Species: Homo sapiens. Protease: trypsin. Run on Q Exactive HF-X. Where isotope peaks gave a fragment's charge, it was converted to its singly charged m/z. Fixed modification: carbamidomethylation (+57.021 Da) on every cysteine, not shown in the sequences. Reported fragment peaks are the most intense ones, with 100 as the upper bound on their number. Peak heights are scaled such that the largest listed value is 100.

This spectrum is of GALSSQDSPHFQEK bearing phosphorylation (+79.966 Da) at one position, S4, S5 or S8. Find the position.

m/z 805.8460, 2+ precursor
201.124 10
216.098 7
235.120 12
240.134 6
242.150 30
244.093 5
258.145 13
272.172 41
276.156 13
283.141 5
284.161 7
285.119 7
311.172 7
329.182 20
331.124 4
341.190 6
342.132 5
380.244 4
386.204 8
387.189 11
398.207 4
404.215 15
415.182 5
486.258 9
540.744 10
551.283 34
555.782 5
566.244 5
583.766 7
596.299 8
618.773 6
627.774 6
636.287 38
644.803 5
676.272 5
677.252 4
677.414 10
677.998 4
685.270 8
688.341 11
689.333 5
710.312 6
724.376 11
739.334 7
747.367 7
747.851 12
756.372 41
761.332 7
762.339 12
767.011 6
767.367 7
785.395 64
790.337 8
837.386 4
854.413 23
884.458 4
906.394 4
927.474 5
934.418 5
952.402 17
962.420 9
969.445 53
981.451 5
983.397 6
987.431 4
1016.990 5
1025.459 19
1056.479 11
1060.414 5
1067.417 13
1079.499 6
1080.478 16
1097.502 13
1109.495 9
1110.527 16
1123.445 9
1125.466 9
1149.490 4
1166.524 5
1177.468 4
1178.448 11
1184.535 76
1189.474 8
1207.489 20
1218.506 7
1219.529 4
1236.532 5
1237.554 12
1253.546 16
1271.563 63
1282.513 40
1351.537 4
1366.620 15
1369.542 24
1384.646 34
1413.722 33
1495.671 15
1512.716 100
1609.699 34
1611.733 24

The signal assigned to y7 at 952.402 and y8 at 1067.417 is compatible with S8 and not with S5. S8 fits b4 at 329.182, y7 at 952.402 and y10 at 1282.513; the alternative, S4, fails to. The modification is located at S8, i.e. GALSSQDS(+79.97)PHFQEK.

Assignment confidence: 99%
Ions assigned:
1184.535	y10-H3PO4
785.395	y6
1271.563	y11-H3PO4
969.445	y8-H3PO4
1282.513	y10
636.287	y11-H3PO4++
1384.646	y12-H3PO4
551.283	y4
242.150	b3
1369.542	y11
854.413	y7-H3PO4
329.182	b4
1207.489	b11
952.402	y7
404.215	y3
1097.502	y9-H3PO4
276.156	y2
258.145	y2-H2O
1067.417	y8
1237.554	b12-H3PO4
235.120	int(PH)
387.189	y3-NH3
1178.448	y9-NH3
688.341	y5
201.124	int(LS)
1109.495	b11-H3PO4
386.204	y3-H2O
1189.474	b11-H2O
685.270	y11++
311.172	b4-H2O
216.098	int(SQ)
676.272	y11-H2O++
244.093	int(QD)
1060.414	b10
1351.537	y11-H2O
1177.468	y9-H2O
398.207	b5-H2O
331.124	int(SQD)